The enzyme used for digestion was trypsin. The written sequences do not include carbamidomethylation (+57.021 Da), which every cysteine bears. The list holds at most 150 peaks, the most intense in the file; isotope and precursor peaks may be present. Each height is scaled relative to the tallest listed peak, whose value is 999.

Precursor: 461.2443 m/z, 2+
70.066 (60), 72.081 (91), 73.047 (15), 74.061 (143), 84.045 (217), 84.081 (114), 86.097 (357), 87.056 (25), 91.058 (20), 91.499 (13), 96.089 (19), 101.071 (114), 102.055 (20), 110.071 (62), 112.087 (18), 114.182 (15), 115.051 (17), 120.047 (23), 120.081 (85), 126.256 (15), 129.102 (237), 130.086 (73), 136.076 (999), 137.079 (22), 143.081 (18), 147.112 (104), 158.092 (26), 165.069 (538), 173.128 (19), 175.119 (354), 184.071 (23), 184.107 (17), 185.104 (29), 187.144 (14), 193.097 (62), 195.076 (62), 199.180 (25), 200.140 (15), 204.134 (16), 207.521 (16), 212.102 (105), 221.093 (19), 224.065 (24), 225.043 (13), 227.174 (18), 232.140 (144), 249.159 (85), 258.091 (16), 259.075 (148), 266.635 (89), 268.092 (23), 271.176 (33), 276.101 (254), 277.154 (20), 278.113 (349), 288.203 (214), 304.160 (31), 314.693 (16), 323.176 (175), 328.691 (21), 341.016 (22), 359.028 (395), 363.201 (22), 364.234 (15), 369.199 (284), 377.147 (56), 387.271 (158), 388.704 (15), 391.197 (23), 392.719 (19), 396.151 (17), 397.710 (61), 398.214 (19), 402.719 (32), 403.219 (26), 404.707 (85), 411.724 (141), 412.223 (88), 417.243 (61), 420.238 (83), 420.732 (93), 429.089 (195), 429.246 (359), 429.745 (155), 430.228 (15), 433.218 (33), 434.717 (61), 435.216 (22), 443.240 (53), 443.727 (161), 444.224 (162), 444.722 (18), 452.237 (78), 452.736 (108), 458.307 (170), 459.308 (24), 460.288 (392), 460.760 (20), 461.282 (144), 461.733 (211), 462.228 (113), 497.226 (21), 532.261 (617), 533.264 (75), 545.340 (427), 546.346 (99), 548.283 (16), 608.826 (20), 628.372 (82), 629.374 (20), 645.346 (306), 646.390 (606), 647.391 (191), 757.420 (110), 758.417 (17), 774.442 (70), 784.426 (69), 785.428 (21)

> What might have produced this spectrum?
1) M(ox)QTSAVIR 99%

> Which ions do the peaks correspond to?
immonium V 72.081, immonium T 74.061, immonium Q-NH3 84.045, immonium L/I 86.097, immonium Q 101.071, immonium R-NH3 112.087, a1 120.047, y1-NH3 158.092, y1 175.119, b2-CH4SO 212.102, b2-H2O 258.091, b2-NH3 259.075, y2-NH3 271.176, b2 276.101, y2 288.203, y6-H2O^2+ 314.693, b3 377.147, y3 387.271, precursor-CH4SO^2+ 429.246, precursor-CH4SO^2+ isotope 429.745, precursor-H2O^2+ 452.237, precursor-NH3^2+ 452.736, y4 458.307, y4 isotope 459.308, y5 545.340, y5 isotope 546.346, y6-H2O 628.372, y6-H2O isotope 629.374, y6 646.390, y6 isotope 647.391, y7-NH3 757.420, y7 774.442
Another precursor seems to contribute: GGYLYHGR [z=2] - b2 115.051, y2 232.140, b3 278.113, y3 369.199, b4 391.197, y4 532.261, y5 645.346